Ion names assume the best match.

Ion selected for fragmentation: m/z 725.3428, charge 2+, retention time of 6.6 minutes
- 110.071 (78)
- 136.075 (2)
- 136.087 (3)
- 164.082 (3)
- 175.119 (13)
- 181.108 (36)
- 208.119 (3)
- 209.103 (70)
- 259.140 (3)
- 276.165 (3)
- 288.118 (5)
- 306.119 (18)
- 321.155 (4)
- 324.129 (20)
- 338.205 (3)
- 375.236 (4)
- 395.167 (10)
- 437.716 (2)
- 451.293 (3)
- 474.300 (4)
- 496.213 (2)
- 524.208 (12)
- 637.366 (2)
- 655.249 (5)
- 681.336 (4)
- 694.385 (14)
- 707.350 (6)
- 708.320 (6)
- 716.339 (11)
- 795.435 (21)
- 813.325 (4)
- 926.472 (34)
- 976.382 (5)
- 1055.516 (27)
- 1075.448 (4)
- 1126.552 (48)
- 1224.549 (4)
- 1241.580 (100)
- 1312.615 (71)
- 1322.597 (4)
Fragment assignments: H immonium 110.071, Y immonium 136.075, y1 175.119, a2 181.108, b2 209.103, y2-NH3 259.140, y2 276.165, b3-H2O 306.119, b3 324.129, y3 375.236, b4 395.167, y4 474.300, a5 496.213, b5 524.208, y5 637.366, b6 655.249, y6 694.385, precursor-H2O(2+) 716.339, y7 795.435, b8 813.325, y8 926.472, b9 976.382, y9 1055.516, b10 1075.448, y10 1126.552, y11-NH3 1224.549, y11 1241.580, y12 1312.615
Putative IDs:
1. HADAEMTGYVVTR (confident, 99%)
Formula: C61H96N18O21S | Monoisotopic mass: 1448.6718 Da | Precursor error: -0.5 ppm | Bond coverage: 12 of 12 | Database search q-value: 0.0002 | Residues the ladder does not order: none

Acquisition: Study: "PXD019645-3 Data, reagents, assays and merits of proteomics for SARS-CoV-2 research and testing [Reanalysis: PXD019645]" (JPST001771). Experimental condition: material: cells. The proteins had been digested by trypsin. Tandem mass spectra were obtained on Orbitrap Fusion Lumos.